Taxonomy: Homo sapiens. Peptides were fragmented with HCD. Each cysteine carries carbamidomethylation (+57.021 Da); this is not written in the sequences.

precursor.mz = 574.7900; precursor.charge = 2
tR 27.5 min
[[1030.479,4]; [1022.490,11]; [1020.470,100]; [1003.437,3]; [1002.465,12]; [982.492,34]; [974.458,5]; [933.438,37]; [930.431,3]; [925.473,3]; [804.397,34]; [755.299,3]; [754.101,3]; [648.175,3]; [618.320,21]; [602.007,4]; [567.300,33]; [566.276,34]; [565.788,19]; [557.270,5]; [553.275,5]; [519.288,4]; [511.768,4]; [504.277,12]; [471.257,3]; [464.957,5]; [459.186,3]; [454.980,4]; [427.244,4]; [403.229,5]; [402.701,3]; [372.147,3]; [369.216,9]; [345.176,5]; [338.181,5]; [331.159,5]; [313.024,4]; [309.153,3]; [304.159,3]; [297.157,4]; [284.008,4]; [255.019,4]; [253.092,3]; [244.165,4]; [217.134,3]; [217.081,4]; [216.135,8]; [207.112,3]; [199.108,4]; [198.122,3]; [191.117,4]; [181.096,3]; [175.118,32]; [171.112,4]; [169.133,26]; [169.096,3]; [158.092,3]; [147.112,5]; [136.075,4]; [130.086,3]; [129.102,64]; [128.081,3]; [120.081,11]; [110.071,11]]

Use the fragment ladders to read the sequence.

Precursor m/z 574.7900 at 2+ works out to 1147.565 Da neutral mass.

y series, C-terminal residue first, counted from water plus a proton (19.018):
y1 175.118: +156.100 = R
y2 304.159: +129.041 = E
y3 403.229: +99.070 = V
y4 504.277: +101.048 = T
y5 618.320: +114.043 = N
y6 804.397: +186.077 = W
y7 933.438: +129.041 = E
y8 1020.470: +87.032 = S
Remaining mass between the last y ion and MH+: 128.10 = K

We read the b series from the N-terminus, starting from a proton (1.007):
b2 216.135: +215.128 = perhaps K + S (order unknown)
b3 345.176: +129.041 = E
b(n) 974.458: +629.282 = a stretch of undetermined residues
MH+ minus water minus the last b ion: 156.10 = R

For the matched peptide, KSEWNTVER, the calculated mass is 1147.562 Da.

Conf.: firm
Explained peaks: y1+ at 175.118; y2+ at 304.159; y3+ at 403.229; y4+ at 504.277; y5+ at 618.320; y6+ at 804.397; y6++ at 402.701; y7+ at 933.438; y8+ at 1020.470; b2+ at 216.135; b3+ at 345.176; b8+ at 974.458; y1-NH3+ at 158.092; y8-H2O+ at 1002.465; y8-NH3+ at 1003.437; b2-H2O+ at 198.122; b2-NH3+ at 199.108; precursor-H2O++ at 565.788; precursor-NH3++ at 566.276; internal SE at 217.081